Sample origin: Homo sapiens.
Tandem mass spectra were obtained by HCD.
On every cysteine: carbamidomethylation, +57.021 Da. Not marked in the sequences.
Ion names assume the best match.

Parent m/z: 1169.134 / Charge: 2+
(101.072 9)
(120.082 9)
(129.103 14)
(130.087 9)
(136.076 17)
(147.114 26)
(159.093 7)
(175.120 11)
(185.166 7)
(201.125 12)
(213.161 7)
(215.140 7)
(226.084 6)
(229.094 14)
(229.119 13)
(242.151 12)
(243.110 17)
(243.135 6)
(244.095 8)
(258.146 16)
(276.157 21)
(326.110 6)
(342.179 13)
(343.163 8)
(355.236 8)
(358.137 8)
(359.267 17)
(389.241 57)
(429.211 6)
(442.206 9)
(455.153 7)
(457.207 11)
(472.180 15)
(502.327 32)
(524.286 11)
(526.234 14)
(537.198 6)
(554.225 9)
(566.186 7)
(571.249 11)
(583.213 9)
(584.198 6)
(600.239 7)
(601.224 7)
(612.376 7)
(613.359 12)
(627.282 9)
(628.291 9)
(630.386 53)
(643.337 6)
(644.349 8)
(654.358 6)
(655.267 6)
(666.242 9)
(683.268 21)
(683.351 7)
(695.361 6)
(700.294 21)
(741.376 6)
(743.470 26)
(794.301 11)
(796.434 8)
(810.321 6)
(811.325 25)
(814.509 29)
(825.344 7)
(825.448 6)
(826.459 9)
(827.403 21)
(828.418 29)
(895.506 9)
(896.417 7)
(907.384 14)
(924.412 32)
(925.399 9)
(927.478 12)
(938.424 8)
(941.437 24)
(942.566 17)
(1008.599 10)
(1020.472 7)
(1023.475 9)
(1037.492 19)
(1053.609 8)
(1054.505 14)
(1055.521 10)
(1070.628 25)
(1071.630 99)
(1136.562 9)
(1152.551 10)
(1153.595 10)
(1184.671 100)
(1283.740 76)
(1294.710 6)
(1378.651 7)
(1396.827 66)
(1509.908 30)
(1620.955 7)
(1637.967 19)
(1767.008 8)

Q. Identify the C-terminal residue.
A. K, that is, lysine.

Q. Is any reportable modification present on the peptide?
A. No.

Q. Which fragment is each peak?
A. 101.072 (imm Q) | 129.103 (y1-18) | 130.087 (y1-17) | 147.114 (y1) | 185.166 (internal LV-28) | 201.125 (a2) | 213.161 (internal LV) | 215.140 (internal LE-28) | 226.084 (internal EN-18) | 229.094 (internal NN) | 229.119 (b2) | 242.151 (internal QL) | 243.110 (internal NQ) | 243.135 (internal LE) | 244.095 (internal EN) | 258.146 (y2-18) | 276.157 (y2) | 342.179 (internal VNQ) | 343.163 (b3) | 355.236 (internal QLL) | 358.137 (internal ENN) | 389.241 (y3) | 429.211 (a4) | 442.206 (internal NQQA) | 457.207 (b4) | 472.180 (internal ENNN) | 502.327 (y4) | 554.225 (b5-17) | 571.249 (b5) | 612.376 (y5-18) | 613.359 (y5-17) | 630.386 (y5) | 683.268 (b6-17) | 700.294 (b6) | 743.470 (y6) | 811.325 (b7-17) | 814.509 (y7) | 924.412 (b8-17) | 941.437 (b8) | 942.566 (y8) | 1037.492 (b9-17) | 1053.609 (y9-17) | 1070.628 (y9) | 1136.562 (b10-17) | 1153.595 (b10) | 1184.671 (y10) | 1283.740 (y11) | 1396.827 (y12) | 1509.908 (y13) | 1637.967 (y14) | 1767.008 (y15)

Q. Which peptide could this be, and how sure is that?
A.
- VENNNEQLLVNQQAIQILEK [0.99]

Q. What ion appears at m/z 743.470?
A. You are looking at y6 at m/z 743.470, which corresponds to the last 6 residues (IQILEK), charge 1+.

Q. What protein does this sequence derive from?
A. Guanylate-binding protein 6 (GBP6, Q6ZN66), residues 14 to 33.